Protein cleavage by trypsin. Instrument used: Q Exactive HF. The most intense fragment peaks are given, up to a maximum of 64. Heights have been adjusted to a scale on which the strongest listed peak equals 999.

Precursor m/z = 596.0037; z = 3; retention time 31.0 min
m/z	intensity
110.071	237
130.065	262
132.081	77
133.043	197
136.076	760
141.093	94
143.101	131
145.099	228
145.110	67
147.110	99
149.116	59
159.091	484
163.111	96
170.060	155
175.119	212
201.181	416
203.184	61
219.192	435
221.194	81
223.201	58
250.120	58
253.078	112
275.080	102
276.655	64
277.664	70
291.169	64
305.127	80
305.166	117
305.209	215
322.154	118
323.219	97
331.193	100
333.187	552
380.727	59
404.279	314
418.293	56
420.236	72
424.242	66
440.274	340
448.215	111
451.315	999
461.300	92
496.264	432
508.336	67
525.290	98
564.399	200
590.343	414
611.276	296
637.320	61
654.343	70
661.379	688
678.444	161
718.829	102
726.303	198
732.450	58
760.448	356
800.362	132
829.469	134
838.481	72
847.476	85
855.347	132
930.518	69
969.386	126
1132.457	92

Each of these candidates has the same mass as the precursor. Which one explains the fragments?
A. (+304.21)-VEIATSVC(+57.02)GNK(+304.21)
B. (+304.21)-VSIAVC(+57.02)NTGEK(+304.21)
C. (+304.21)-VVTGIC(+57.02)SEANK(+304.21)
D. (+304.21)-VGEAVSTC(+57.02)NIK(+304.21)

Candidate D. Totals of matched b and y ions: 2 for A, 2 for B, 2 for C and 9 for D.

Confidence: very strong
What each peak is: immonium C(cam) = 133.043, cleaved tag = 305.209, b1 = 404.279, y1 = 451.315, b2 = 461.300, y2 = 564.399, b3 = 590.343, y9-H2O(2+) = 654.343, b4 = 661.379, y3 = 678.444, a5 = 732.450, b5 = 760.448, b6-H2O = 829.469, b6 = 847.476, b7-H2O = 930.518